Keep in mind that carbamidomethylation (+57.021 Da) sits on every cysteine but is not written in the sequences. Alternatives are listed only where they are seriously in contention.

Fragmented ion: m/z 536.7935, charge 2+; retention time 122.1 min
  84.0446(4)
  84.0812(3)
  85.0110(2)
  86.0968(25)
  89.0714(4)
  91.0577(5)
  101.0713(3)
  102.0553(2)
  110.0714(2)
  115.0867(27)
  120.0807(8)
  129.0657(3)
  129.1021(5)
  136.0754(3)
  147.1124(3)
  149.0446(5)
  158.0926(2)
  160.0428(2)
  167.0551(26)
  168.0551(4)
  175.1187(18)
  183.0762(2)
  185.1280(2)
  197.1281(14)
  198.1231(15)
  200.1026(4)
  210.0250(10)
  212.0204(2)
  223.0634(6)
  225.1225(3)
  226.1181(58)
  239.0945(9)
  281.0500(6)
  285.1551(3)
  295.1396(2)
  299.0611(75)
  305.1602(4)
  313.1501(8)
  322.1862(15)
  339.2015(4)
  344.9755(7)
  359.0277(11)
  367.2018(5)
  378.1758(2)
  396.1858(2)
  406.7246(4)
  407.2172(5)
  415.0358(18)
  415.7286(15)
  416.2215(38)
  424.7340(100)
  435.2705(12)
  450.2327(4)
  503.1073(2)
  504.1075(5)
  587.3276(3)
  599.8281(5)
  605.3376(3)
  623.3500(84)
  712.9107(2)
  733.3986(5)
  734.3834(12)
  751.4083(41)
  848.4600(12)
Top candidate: (-17.03)-QLPQSTLFR
Confidence: 99%
PTMs: cyclisation to pyroglutamate on the N-terminus
Formula: C49H77N13O14
Explained intensity: 57%
Bond coverage: 5 of 8
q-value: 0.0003
Protein match: Serpin B7 (SERPINB7, O75635)
Position in protein: 348-356
Species: Homo sapiens
Measured neutral mass: 1071.572 Da
Assigned peaks: 84.0446 -> a1; 86.0968 -> L/I immonium; 101.0713 -> Q immonium; 120.0807 -> F immonium; 158.0926 -> y1-NH3; 175.1187 -> y1; 197.1281 -> a2; 198.1231 -> int(PQ-CO); 225.1225 -> b2; 226.1181 -> int(PQ); 295.1396 -> int(PQS-H2O); 305.1602 -> y2-NH3; 313.1501 -> int(PQS); 322.1862 -> y2; 339.2015 -> int(LPQ); 367.2018 -> y6-H2O^2; 415.7286 -> y7-H2O^2; 416.2215 -> y7-NH3^2; 424.7340 -> y7^2; 435.2705 -> y3; 450.2327 -> b4; 605.3376 -> y5-H2O; 623.3500 -> y5; 848.4600 -> y7

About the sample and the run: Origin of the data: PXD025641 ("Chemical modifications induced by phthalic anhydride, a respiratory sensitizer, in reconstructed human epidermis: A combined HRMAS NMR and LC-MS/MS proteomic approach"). Organism(s): Homo sapiens. Sample details: material: reconstructed human epidermis. Proteins were cut into peptides with trypsin. Run on Q Exactive HF.